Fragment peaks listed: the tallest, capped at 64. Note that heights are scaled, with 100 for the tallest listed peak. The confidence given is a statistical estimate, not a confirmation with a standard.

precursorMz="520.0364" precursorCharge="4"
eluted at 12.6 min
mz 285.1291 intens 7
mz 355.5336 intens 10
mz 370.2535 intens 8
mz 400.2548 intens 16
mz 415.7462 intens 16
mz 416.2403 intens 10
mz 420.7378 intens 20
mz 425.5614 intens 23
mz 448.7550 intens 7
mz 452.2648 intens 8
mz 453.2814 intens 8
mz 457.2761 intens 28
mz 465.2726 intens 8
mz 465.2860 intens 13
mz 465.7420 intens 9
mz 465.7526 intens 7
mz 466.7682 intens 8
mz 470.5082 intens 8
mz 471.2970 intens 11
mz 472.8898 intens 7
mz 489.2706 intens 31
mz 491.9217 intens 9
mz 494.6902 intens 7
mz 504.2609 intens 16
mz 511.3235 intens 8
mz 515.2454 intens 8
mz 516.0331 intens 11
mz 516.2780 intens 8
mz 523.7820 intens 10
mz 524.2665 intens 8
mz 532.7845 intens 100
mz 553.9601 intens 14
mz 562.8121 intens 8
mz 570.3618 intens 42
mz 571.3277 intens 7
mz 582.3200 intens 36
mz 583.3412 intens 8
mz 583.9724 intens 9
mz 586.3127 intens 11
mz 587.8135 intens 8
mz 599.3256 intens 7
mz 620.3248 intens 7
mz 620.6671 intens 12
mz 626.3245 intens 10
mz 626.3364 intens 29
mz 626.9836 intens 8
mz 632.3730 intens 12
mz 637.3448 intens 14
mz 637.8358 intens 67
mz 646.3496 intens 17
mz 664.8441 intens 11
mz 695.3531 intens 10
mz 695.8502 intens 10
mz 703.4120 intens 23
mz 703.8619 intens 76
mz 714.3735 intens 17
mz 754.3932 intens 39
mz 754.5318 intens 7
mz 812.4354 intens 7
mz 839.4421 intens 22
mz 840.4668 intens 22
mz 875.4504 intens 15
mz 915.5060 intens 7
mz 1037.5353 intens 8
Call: SIKAGLTDQVSHHARLKTD 99%
Modified residues: none
Formula: C88H149N29O29
Calculated mass: 2076.1076 Da
Precursor mass error: +4.3 ppm
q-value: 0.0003
Taxon: Mus musculus
Measured neutral mass: 2076.116 Da
What each peak is:
400.2548  b4
420.7378  y7 2+
457.2761  b5
489.2706  y8 2+
523.7820  y9-H2O 2+
524.2665  y9-NH3 2+
532.7845  y9 2+
570.3618  b6
582.3200  y10 2+
626.3364  y17 3+
632.3730  y5
637.3448  y11-H2O 2+
637.8358  y11-NH3 2+
646.3496  y11 2+
695.3531  y12-NH3 2+
695.8502  y12-NH3 2+ isotope
703.4120  y6
703.8619  y12 2+
714.3735  b14-H2O 2+
754.3932  y13 2+
839.4421  y15 2+
840.4668  y7

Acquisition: The sample was sourced from Mus musculus. Sample details: material: muscle; extract: endogenous peptide extract. A protease was not used on the sample before the peptides were measured. These spectra were measured on timsTOF HT.